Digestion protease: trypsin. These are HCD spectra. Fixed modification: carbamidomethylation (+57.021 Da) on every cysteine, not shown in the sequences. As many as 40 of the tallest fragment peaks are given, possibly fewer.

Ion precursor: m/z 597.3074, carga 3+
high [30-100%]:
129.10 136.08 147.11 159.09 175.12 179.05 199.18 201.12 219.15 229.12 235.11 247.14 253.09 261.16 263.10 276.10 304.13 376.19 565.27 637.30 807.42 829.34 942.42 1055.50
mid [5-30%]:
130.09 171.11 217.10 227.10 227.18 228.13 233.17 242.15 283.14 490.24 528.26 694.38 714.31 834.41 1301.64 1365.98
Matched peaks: 147.11 is y1, 714.31 is y6, 829.34 is y7, 942.42 is y8, 1055.50 is y9, 528.26 is y9^2+, 1301.64 is y11, 263.10 is b2, 376.19 is b3, 129.10 is y1-H2O, 130.09 is y1-NH3, 235.11 is a2
Candidates:
#1 FDLIFVLLDEHDADK	0.99
Molecular formula: C83H124N18O26
Theoretical neutral mass: 1788.8934 Da
Intensity explained: 30%
Bonds covered: 8 of 14
Observed mass: 1788.900 Da
Residues the ladder does not order: F1-D2, F5-V6, E10-D14